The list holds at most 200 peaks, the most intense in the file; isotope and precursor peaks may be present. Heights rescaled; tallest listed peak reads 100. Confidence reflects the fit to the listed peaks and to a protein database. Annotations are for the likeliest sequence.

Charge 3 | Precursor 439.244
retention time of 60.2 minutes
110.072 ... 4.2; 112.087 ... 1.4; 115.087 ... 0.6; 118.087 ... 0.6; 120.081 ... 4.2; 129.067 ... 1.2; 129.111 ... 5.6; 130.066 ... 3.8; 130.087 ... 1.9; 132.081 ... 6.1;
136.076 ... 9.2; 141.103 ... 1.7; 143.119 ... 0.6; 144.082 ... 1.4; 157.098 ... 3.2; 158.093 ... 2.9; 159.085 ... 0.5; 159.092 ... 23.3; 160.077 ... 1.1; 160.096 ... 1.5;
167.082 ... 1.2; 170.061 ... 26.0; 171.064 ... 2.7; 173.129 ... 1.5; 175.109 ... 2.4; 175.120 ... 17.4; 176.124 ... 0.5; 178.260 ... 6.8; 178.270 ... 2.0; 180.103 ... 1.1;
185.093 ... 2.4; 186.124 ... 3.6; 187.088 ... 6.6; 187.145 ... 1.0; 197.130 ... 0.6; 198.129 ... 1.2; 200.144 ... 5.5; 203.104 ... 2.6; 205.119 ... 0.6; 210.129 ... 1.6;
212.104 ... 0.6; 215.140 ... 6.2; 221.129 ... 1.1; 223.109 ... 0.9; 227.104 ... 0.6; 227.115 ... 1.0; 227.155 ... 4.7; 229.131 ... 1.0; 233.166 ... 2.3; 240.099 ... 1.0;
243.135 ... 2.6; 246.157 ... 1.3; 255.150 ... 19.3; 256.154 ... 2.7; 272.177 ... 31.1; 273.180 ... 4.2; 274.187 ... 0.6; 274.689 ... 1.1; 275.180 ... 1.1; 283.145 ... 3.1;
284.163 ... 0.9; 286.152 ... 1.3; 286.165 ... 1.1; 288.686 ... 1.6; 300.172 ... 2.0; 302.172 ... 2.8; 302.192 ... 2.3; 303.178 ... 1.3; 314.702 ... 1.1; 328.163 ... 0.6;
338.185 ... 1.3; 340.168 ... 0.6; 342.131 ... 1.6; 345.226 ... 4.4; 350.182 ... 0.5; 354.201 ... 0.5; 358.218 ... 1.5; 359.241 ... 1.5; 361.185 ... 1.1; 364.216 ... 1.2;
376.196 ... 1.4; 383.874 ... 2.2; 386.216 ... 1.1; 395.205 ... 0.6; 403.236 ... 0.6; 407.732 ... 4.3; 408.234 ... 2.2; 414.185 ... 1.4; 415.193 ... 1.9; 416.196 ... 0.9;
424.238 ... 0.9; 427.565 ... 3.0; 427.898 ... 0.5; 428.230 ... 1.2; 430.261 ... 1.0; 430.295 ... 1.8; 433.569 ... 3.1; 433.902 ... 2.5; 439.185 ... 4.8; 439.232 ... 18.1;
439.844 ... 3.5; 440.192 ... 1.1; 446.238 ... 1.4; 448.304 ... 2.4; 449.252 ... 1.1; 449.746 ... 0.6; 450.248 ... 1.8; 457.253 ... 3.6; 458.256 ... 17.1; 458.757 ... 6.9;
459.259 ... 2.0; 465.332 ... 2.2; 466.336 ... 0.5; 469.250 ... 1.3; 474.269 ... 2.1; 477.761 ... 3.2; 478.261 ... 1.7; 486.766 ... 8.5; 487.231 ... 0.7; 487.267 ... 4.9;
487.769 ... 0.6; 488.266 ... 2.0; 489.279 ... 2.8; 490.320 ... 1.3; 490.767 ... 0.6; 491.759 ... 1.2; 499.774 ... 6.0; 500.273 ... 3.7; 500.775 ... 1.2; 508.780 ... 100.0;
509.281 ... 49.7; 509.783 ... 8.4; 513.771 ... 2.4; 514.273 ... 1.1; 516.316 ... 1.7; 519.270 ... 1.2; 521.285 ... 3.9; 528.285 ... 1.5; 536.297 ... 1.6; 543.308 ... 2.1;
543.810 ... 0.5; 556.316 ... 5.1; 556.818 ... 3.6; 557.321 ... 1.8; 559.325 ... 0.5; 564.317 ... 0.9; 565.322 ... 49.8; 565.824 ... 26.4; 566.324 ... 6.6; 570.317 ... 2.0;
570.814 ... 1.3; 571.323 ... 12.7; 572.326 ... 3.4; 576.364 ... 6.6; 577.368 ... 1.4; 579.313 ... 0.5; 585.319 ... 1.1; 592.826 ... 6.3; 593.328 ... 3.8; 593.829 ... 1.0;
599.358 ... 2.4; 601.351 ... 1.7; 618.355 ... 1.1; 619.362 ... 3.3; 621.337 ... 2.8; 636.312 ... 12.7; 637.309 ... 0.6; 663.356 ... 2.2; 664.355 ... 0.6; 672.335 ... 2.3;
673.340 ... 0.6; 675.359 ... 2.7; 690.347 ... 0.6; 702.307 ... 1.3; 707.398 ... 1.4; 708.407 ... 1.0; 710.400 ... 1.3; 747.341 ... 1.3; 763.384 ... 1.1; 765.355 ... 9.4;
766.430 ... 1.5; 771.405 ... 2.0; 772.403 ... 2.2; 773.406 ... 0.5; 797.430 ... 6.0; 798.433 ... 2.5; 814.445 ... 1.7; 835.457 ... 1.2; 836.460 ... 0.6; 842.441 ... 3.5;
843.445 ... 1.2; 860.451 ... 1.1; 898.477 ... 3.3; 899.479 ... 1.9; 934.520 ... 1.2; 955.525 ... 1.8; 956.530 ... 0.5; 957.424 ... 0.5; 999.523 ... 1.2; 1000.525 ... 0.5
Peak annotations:
  175.120 y(1) +R
  246.157 y(2) +A
  345.226 y(3) +V
  474.269 y(4) +E
  571.323 y(5) +P
  286.165 y(5)++
  364.216 y(6)++ +R
  407.732 y(7)++ +S
  458.256 y(8)++ +T
  508.780 y(9)++ +T
  565.322 y(10)++ +I
  300.172 b(2) +WI
  158.093 y(1)-NH3
  229.131 y(2)-NH3
  710.400 y(6)-NH3
  797.430 y(7)-NH3
  898.477 y(8)-NH3
  449.252 y(8)-H2O++
  449.746 y(8)-NH3++
  999.523 y(9)-NH3
  499.774 y(9)-H2O++
  556.316 y(10)-H2O++
  272.177 a(2)
  433.569 precursor-NH3+++
  175.109 internal TT-CO
  185.093 internal TT-H2O
  187.145 internal IT-CO
  197.130 internal IT-H2O
  203.104 internal TT
  215.140 internal IT
  227.104 internal PE
  446.238 internal TTSR
  112.087 Imm-R-NH3
  159.092 Imm-W
  160.096 Imm-W iso1
  176.124 y(1) iso1
  273.180 a(2) iso1
  274.187 a(2) iso2
  408.234 y(7)++ iso1
  433.902 precursor-NH3+++ iso1
  458.757 y(8)++ iso1
  459.259 y(8)++ iso2
  500.273 y(9)-H2O++ iso1
  500.775 y(9)-H2O++ iso2
  509.281 y(9)++ iso1
  509.783 y(9)++ iso2
  556.818 y(10)-H2O++ iso1
  557.321 y(10)-H2O++ iso2
  565.824 y(10)++ iso1
  566.324 y(10)++ iso2
  572.326 y(5) iso1
  798.433 y(7)-NH3 iso1
  899.479 y(8)-NH3 iso1
  1000.525 y(9)-NH3 iso1
Assignment: WITTSRPEVAR
Conf.: very high, 99%
Elemental formula: C58H94N18O17
Monoisotopic mass: 1314.7044 Da
Explained intensity: 55%
Bonds covered: 10 of 10
Source protein: Probable luciferase protein (RHE_PD00319, Q8KIL4)
Position in protein: 180-190
Order not fixed by the main ion series: none

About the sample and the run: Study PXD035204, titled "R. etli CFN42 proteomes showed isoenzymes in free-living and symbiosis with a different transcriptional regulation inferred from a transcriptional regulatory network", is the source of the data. Organism(s): Rhizobium etli CFN 42. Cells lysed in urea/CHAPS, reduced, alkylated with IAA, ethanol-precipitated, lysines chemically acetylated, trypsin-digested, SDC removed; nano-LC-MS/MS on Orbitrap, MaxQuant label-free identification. Experimental condition: strain: CFN42; material: bacteroids from root nodules; setting: symbiosis with Phaseolus vulgaris; time: 18 days post-inoculation. Proteolytic enzyme: trypsin. Fragment spectra were generated by HCD and measured on LTQ.